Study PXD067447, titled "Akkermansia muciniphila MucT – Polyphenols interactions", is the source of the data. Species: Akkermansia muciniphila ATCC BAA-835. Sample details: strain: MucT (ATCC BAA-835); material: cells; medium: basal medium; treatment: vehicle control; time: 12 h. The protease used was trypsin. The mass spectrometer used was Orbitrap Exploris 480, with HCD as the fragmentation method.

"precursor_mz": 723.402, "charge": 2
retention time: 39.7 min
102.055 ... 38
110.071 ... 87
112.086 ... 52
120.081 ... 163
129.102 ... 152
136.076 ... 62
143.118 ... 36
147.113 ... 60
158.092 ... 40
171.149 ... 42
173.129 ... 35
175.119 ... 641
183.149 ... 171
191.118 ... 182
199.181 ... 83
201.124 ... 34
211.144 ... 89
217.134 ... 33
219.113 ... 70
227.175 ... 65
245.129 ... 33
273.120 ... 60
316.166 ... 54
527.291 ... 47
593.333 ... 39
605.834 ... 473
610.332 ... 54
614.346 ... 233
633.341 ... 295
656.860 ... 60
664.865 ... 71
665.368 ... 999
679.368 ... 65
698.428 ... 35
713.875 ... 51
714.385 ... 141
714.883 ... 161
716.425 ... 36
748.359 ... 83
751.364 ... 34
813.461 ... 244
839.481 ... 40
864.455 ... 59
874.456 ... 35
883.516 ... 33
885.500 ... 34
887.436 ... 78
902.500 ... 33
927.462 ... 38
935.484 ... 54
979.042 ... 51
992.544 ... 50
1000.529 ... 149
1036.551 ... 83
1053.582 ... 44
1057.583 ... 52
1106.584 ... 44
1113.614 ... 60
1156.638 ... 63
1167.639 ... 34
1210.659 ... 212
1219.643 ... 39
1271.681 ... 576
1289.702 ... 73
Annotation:
mz,ion
175.119,y1 +R
633.341,y5
748.359,y6 +D
614.346,y10 2+
219.113,b2 +AF
316.166,b3 +P
698.428,b6 +ILR
813.461,b7 +D
1057.583,b9 +LM
1271.681,b11 +VD
158.092,y1-NH3
273.120,y2-NH3
887.436,y7-NH3
1000.529,y8-NH3
1113.614,y9-NH3
1210.659,y10-NH3
605.834,y10-NH3 2+
679.368,y11-NH3 2+
191.118,a2
714.385,precursor-H2O 2+
714.883,precursor-NH3 2+
183.149,int. PI-CO
199.181,int. IL-CO
211.144,int. PI
217.134,int. FP-CO
227.175,int. IL
245.129,int. FP
112.086,immonium R-NH3
120.081,immonium F
What it could be:
1) AFPILRDLMVDR 99%
Matched intensity: 63%
Protein match: 4Fe-4S ferredoxin iron-sulfur binding domain protein (Amuc_0984, B2UQS8)
Residues: 110-121
Taxon: Akkermansia muciniphila
Measured neutral mass: 1444.789 Da
Order not shown by the fragments: A1-F2, I4-R6, L8-M9, V10-D11